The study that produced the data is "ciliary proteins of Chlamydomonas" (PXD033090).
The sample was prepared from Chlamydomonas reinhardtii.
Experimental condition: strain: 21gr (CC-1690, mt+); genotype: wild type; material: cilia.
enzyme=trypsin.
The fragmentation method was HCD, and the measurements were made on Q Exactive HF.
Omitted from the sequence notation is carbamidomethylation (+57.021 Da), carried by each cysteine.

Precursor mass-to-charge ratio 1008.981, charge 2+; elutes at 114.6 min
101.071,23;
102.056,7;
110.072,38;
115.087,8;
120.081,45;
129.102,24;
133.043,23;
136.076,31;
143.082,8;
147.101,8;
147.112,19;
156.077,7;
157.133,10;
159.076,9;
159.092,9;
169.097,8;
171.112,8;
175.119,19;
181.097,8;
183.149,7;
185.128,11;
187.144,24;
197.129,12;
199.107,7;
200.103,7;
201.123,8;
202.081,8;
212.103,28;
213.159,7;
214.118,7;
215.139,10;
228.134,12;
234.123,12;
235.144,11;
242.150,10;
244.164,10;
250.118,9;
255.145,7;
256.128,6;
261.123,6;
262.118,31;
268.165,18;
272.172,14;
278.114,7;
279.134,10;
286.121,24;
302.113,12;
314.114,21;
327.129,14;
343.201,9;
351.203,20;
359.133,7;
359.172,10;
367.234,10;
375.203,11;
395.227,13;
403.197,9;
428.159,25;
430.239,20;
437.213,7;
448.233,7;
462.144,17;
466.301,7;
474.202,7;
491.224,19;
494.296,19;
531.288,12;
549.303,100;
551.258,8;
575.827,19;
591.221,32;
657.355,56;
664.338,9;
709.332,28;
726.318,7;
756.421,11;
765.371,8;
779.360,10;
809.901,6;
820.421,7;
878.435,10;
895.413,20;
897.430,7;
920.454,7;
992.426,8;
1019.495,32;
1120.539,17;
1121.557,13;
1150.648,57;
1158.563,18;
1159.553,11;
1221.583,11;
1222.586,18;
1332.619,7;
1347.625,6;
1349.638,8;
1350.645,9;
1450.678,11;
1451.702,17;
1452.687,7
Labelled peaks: 175.119 [y1 +R] | 272.172 [y2 +P] | 430.239 [y4 +SA] | 1019.495 [y9] | 1120.539 [y10 +T] | 1221.583 [y11 +T] | 1349.638 [y12 +Q] | 1450.678 [y13 +T] | 159.076 [b2 +SA] | 255.145 [y2-NH3] | 1332.619 [y12-NH3] | 101.071 [immonium Q] | 120.081 [immonium F] | 1350.645 [y12 isotope]
Best hit: SAFNFTQTTPVFMDSAPR
Posterior probability: 0.90
Mods: none
Theoretical neutral mass: 2015.9411 Da
Explained intensity: 15%
Bond coverage: 9 of 17
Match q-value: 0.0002
Protein: Protein Flattop homolog (CFAP126, A8IVJ1)
Residues: 71-88
Organism: Chlamydomonas reinhardtii
Order taken from the database: S1-A2, F3-F5, P10-D14, S15-A16